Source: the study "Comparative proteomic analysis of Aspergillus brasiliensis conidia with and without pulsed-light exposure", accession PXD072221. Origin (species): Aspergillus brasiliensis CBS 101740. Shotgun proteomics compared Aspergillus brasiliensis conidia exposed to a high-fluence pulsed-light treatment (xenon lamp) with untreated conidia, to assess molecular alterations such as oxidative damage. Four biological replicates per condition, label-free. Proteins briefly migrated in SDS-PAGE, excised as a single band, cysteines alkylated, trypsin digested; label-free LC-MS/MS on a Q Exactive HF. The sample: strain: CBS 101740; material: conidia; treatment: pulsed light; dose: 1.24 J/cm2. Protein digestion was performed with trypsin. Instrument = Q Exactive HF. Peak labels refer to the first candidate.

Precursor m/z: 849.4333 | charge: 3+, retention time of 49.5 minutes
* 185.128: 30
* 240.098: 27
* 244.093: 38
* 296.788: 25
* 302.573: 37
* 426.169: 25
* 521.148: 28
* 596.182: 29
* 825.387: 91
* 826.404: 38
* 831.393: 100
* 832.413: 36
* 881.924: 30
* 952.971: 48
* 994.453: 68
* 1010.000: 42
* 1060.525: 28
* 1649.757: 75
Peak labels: 831.393 [y7] | 994.453 [y8 +Y] | 1649.757 [y14] | 825.387 [y14++] | 881.924 [y15++ +L] | 952.971 [y17++ +AA] | 185.128 [b2 +AL] | 244.093 [NE internal]
Peptide candidates:
- ALNETLAALPDDTKVYPGHEYTK | very likely
Modifications: none | Molecular formula: C114H176N28O38 | Theoretical neutral mass: 2545.2700 Da | Explained intensity: 60% | Bond coverage: 6 of 22 | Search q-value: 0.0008 | Source protein: hydroxyacylglutathione hydrolase (ASPBRDRAFT_202333, A0A1L9V054) | Protein's organism: Aspergillus brasiliensis